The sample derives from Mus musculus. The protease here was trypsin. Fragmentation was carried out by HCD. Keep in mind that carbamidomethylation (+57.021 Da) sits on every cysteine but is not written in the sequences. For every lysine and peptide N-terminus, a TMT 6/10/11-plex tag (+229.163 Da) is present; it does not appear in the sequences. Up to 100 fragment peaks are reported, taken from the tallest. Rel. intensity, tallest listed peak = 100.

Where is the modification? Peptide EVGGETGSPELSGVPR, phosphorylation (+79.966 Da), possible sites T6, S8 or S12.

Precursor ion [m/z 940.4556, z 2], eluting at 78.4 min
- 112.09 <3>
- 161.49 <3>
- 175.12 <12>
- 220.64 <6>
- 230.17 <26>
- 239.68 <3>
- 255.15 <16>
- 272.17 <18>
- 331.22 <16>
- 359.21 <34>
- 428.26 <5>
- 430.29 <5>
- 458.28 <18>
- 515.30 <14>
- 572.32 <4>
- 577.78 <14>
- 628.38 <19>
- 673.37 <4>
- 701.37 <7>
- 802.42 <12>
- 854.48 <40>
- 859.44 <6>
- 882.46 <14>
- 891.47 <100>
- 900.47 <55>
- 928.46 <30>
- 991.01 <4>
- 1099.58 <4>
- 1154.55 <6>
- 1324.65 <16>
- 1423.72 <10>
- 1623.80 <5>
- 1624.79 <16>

It is on S8, making the peptide EVGGETGS(ph)PELSGVPR. b6 at 802.42 and b7 at 859.44 can be matched with the modification on S8, but not with it on T6. Judged by y6 at 628.38 and y8 at 854.48, the fit is to S8 and not to S12.

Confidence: near certain
Fragment annotation:
y1 +R 175.12
y2 +P 272.17
y4 +GV 428.26
y6 +LS 628.38
y8 +PE 854.48
b1 +E 359.21
b2 +V 458.28
b3 +G 515.30
b4 +G 572.32
b5 +E 701.37
b6 +T 802.42
b7 +G 859.44
y2-NH3 255.15
y14-H3PO4 1324.65
y15-H3PO4 1423.72
b8-H3PO4 928.46
b10-H3PO4 1154.55
a1 331.22
a2 430.29
a5 673.37
precursor-H3PO4(2+) 891.47
imm(R-NH3) 112.09
tag ion 230.17